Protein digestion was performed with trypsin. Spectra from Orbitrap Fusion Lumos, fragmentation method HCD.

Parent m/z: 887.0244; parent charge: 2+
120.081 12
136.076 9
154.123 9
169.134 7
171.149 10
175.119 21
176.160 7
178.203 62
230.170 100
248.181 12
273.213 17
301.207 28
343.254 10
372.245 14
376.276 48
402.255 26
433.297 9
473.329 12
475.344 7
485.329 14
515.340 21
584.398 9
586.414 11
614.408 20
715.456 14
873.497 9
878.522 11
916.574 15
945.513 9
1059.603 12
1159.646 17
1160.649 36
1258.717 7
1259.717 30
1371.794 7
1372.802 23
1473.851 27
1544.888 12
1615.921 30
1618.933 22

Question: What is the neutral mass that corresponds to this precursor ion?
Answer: The m/z less the proton mass (1.00728), all multiplied by 2, is 1772.034 Da.

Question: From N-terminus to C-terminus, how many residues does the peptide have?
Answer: It has 15 residues.

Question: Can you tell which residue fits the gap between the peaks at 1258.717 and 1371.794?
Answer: Peak-to-peak difference 113.077; matches leucine or isoleucine (L/I), residue mass 113.084.

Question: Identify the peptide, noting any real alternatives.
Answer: (tmt)-ATLVTITNNIGSIAR [very high]

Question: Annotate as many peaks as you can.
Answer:
175.119: y1+
230.170: cleaved tag
273.213: a1+
301.207: b1+
402.255: b2+
515.340: b3+
586.414: a4+
614.408: b4+
715.456: b5+
945.513: y9+
1159.646: y11+
1258.717: y12+
1371.794: y13+

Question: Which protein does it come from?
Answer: Pantothenate kinase 1 (Pank1, Q8K4K6), residues 467 to 481.

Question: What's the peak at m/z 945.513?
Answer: m/z 945.513, ion y9+, the last 9 residues (TNNIGSIAR), charge 1+.